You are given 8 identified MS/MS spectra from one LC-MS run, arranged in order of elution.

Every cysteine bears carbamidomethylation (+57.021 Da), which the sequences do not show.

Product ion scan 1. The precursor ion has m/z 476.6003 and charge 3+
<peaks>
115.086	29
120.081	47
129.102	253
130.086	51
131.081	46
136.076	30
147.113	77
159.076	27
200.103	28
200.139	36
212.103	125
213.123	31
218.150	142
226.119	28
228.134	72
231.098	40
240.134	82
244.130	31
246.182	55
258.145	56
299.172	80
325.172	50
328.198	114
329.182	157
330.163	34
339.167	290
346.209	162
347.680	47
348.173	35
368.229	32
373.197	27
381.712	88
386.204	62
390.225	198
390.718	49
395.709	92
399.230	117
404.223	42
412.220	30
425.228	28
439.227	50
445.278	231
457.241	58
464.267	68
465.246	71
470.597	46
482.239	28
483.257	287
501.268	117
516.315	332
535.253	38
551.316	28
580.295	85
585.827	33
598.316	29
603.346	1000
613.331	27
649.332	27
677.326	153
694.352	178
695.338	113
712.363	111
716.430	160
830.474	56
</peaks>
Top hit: EKKDPNISAVQAK, 99%
Mods: none
Intensity explained: 72%
Residues whose order the peaks leave open: E1-K2, K3-D4
Annotated peaks:
- 129.10: y1-18
- 130.09: y1-17
- 131.08: internal-SA-28
- 147.11: y1
- 159.08: internal-SA
- 200.10: internal-QA
- 200.14: y2-18
- 212.10: internal-PN
- 218.15: y2
- 228.13: internal-NI
- 240.13: b2-18
- 244.13: internal-KD
- 258.15: b2
- 299.17: internal-AVQ
- 328.20: y3-18
- 329.18: y3-17
- 346.21: y3
- 347.68: b6-18^2
- 348.17: b6-17^2
- 368.23: b3-18
- 386.20: internal-NISA
- 404.22: b7-18^2
- 412.22: internal-PNIS
- 445.28: y4
- 464.27: y9^2
- 470.60: prec-18^3
- 483.26: b4-18
- 501.27: b4
- 516.32: y5
- 585.83: y11^2
- 598.32: b5
- 603.35: y6
- 694.35: b6-18
- 695.34: b6-17
- 712.36: b6
- 716.43: y7
- 830.47: y8

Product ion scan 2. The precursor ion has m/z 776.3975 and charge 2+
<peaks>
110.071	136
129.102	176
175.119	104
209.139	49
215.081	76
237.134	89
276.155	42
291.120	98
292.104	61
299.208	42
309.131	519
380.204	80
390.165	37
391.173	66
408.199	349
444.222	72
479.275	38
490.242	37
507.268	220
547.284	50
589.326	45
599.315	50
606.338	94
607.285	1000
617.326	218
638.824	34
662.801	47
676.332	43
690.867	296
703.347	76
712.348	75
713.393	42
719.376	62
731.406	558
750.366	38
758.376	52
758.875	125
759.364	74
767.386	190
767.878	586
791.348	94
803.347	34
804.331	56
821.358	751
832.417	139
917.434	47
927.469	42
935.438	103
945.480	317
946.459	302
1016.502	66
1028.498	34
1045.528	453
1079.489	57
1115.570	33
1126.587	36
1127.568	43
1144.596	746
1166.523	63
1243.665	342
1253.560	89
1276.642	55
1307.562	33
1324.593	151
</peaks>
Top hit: NGHVVVNGVERDEK, 99%
Mods: none
Intensity explained: 55%
Residues whose order the peaks leave open: G8-V9, R11-D12
Annotated peaks:
- 110.07: immonium H
- 129.10: y1-18
- 209.14: internal-HV-28
- 237.13: internal-HV
- 276.16: y2
- 291.12: b3-18
- 292.10: b3-17
- 309.13: b3
- 380.20: a4
- 391.17: b4-17
- 408.20: b4
- 479.28: a5
- 490.24: b5-17
- 507.27: b5
- 547.28: y4
- 606.34: b6
- 638.82: b12^2
- 676.33: y5
- 690.87: y12^2
- 703.35: b13^2
- 719.38: y13^2
- 758.38: y6-17
- 767.39: prec-18^2
- 767.88: prec-17^2
- 832.42: y7
- 946.46: y8
- 1028.50: y9-17
- 1045.53: y9
- 1126.59: y10-18
- 1127.57: y10-17
- 1144.60: y10
- 1243.67: y11
- 1276.64: b12

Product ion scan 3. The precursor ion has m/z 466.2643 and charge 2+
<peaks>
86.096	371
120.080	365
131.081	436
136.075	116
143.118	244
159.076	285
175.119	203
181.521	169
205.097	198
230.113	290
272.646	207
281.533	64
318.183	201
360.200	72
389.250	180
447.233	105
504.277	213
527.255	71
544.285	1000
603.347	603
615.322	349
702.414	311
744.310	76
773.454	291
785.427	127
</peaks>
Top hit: SAAVVDITR, 99%
Mods: none
Intensity explained: 49%
Residues whose order the peaks leave open: S1-A2, I7-T8
Annotated peaks:
- 86.10: immonium L/I
- 131.08: a2
- 159.08: b2
- 175.12: y1
- 230.11: b3
- 389.25: y3
- 504.28: y4
- 603.35: y5
- 702.41: y6
- 773.45: y7
Probable co-eluting peptide: FGLAPSANR, charge 2, m/z 466.75; its peaks: b2 205.10, b3 318.18, y3 360.20, y4 447.23, y5 544.29, y6 615.32, y8 785.43

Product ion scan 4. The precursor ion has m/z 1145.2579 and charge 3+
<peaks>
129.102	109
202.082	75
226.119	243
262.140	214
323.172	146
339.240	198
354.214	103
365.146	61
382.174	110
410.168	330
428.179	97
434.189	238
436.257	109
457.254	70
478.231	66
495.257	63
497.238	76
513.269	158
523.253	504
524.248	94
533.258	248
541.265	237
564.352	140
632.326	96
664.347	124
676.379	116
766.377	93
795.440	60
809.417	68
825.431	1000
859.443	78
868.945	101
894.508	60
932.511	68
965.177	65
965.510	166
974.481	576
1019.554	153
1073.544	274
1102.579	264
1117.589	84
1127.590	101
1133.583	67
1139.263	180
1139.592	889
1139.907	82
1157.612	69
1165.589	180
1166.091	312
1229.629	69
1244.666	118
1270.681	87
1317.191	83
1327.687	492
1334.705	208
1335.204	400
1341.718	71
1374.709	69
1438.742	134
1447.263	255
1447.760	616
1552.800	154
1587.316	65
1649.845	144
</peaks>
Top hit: EPSNLPQPLKPSPPSQSPPQPQKPSSAVVGDDK, 99%
Mods: none
Intensity explained: 82%
Residues whose order the peaks leave open: E1-N4, P6-Q7, P8-L9, P11-S12, P13-Q16, P19-Q20, P21-Q22, P24-A27, G30-D31, D32-K33
Annotated peaks:
- 129.10: y1-18
- 202.08: internal-SN
- 226.12: internal-PQ
- 262.14: y2
- 323.17: internal-PQP
- 339.24: internal-PLK
- 354.21: internal-PQK
- 410.17: b4-18
- 428.18: b4
- 434.19: y4
- 436.26: internal-LPQP
- 497.24: internal-PPSQS
- 513.27: a5
- 523.25: b5-18
- 533.26: y5
- 541.27: b5
- 564.35: internal-PQPLK
- 632.33: y6
- 664.35: y13^2
- 676.38: internal-PPQPQK
- 766.38: b7
- 825.43: y16^2
- 868.95: y17^2
- 974.48: y10
- 1073.54: y21^2
- 1102.58: y11
- 1139.26: prec-18^3
- 1139.59: prec-17^3
- 1165.59: y23^2
- 1166.09: y23^2 isotope
- 1229.63: y24^2
- 1270.68: b12-18
- 1327.69: y13
- 1334.71: y26^2
- 1335.20: y26^2 isotope
- 1447.26: y28^2
- 1447.76: y28^2 isotope
- 1552.80: y15
- 1649.85: y16

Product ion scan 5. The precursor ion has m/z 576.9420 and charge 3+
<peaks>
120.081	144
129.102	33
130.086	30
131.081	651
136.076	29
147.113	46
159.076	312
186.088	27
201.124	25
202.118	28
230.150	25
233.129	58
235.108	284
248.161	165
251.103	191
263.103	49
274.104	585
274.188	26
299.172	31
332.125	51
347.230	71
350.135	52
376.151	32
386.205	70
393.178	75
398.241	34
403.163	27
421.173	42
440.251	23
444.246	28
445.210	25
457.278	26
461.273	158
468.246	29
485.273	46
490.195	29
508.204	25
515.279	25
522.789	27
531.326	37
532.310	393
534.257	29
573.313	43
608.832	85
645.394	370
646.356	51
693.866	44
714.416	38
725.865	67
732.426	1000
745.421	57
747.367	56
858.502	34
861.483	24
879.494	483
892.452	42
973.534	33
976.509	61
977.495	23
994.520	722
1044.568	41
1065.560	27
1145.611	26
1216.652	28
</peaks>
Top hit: DYSM[Oxidation]ATADIVDKEVR, 90%
Mods: oxidation on M4
Intensity explained: 12%
Residues whose order the peaks leave open: D1-Y2, S3-M4, V14-R15
Annotated peaks:
- 136.08: immonium Y
- 202.12: y3^2
- 251.10: a2
- 274.19: y2
- 386.21: y3-17
- 522.79: y9^2
- 531.33: y4
- 573.31: y10^2
- 608.83: y11^2
- 646.36: y5
- 693.87: y13-64^2
- 725.87: y13^2
- 745.42: y6
- 858.50: y7
- 973.53: y8
- 1044.57: y9
- 1145.61: y10
- 1216.65: y11

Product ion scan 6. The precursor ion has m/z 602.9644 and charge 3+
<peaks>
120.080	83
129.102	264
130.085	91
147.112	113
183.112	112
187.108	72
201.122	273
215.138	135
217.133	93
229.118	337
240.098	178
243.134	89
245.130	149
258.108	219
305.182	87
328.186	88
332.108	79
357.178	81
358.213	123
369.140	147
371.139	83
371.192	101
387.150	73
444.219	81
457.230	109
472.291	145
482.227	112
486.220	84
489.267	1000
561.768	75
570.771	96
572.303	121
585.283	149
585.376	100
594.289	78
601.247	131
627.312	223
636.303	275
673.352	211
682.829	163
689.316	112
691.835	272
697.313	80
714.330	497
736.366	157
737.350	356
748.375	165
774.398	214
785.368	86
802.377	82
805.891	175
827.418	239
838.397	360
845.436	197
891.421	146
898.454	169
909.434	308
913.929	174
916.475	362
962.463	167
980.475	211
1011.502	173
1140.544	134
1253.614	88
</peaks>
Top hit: LDVEQELAATTM[Oxidation]PSSAK, 99%
Mods: oxidation on M12
Intensity explained: 68%
Residues whose order the peaks leave open: L1-D2, P13-S14, S15-A16
Annotated peaks:
- 129.10: y1-18
- 130.09: y1-17
- 147.11: y1
- 201.12: a2
- 215.14: internal-EL-28
- 229.12: b2
- 240.10: internal-EQ-18
- 243.13: internal-EL
- 258.11: internal-EQ
- 305.18: y3
- 328.19: b3
- 357.18: internal-VEQ
- 369.14: internal-EQE-18
- 371.19: internal-QEL
- 387.15: internal-EQE
- 457.23: b4
- 482.23: y10-17^2
- 486.22: internal-VEQE
- 489.27: y5
- 572.30: y6-64
- 585.28: b5
- 636.30: y6
- 673.35: y7-64
- 714.33: b6
- 737.35: y7
- 774.40: y8-64
- 827.42: b7
- 838.40: y8
- 845.44: y9-64
- 891.42: y9-18
- 898.45: b8
- 909.43: y9
- 916.48: y10-64
- 962.46: y10-18
- 980.48: y10

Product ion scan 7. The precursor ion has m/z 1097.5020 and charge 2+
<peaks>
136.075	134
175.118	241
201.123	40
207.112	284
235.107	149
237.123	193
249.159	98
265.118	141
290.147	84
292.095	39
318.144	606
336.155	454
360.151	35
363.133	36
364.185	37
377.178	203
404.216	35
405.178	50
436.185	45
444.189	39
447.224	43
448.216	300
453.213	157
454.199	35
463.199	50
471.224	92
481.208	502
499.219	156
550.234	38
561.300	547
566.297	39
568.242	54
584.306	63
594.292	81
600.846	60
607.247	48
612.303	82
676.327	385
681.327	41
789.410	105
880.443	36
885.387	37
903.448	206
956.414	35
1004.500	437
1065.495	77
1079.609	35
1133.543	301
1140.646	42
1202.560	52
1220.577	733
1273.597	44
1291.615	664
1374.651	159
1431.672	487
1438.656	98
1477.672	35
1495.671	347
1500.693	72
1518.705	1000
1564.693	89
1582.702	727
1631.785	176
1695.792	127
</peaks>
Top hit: SFTYISGM[Oxidation]ASETNIDLASDR, 99%
Mods: oxidation on M8
Intensity explained: 92%
Residues whose order the peaks leave open: S1-F2
Annotated peaks:
- 136.08: immonium Y
- 175.12: y1
- 201.12: internal-IS
- 207.11: a2
- 235.11: b2
- 237.12: internal-TY-28
- 265.12: internal-TY
- 290.15: y2
- 292.10: internal-SGM[Oxidation]
- 318.14: b3-18
- 336.16: b3
- 360.15: y3-17
- 363.13: internal-SGM[Oxidation]A
- 364.19: internal-YIS
- 377.18: y3
- 405.18: internal-ISGM[Oxidation]
- 448.22: y4
- 471.22: a4
- 481.21: b4-18
- 499.22: b4
- 561.30: y5
- 584.31: a5
- 594.29: b5-18
- 612.30: b5
- 676.33: y6
- 681.33: b6-18
- 789.41: y7
- 885.39: b8-18
- 903.45: y8
- 956.41: b9-18
- 1004.50: y9
- 1133.54: y10
- 1202.56: y11-18
- 1220.58: y11
- 1273.60: y12-18
- 1291.62: y12
- 1374.65: y13-64
- 1431.67: y14-64
- 1438.66: y13
- 1477.67: y14-18
- 1495.67: y14
- 1518.71: y15-64
- 1564.69: y15-18
- 1582.70: y15
- 1631.79: y16-64
- 1695.79: y16

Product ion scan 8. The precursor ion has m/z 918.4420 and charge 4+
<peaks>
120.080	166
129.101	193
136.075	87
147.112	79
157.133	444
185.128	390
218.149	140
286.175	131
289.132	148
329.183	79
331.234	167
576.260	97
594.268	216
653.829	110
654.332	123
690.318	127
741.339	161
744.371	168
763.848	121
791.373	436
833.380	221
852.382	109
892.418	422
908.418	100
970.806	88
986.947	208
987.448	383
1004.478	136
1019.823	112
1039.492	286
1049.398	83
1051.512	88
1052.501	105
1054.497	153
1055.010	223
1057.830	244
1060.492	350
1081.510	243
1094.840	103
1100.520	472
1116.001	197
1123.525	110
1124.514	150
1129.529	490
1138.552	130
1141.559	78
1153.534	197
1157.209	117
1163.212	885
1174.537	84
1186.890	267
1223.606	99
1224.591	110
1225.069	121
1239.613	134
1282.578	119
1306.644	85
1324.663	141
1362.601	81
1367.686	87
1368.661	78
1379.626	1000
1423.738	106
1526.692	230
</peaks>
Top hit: LATSGANFARAYTVQFGTCKFPENFTGCQDLAK, 99%
Mods: only the fixed ones
Intensity explained: 56%
Residues whose order the peaks leave open: L1-A2, S4-Y12, G17-K20, G27-D30
Annotated peaks:
- 120.08: immonium F
- 129.10: y1-18
- 136.08: immonium Y
- 147.11: y1
- 157.13: a2
- 185.13: b2
- 218.15: y2
- 286.18: b3
- 289.13: internal-CK
- 329.18: internal-TVQ
- 331.23: y3
- 653.83: b13-18^2
- 654.33: b13-17^2
- 690.32: y12^2
- 744.37: b8-18
- 763.85: y13^2
- 791.37: y7
- 892.42: y8
- 986.95: y17^2
- 987.45: y17^2 isotope
- 1039.49: y9
- 1060.49: y18^2
- 1116.00: y19-17^2
- 1124.51: y19^2
- 1153.53: y10
- 1223.61: b12
- 1282.58: y11
- 1306.64: b13-18
- 1324.66: b13
- 1362.60: y12-17
- 1379.63: y12
- 1423.74: b14
- 1526.69: y13

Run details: Origin (species): Lathyrus oleraceus. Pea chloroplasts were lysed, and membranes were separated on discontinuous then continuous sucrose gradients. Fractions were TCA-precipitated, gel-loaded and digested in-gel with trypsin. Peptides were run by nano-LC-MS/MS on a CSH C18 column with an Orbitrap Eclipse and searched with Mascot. Proteins were subjected to digestion with trypsin. Data were collected on Orbitrap Eclipse.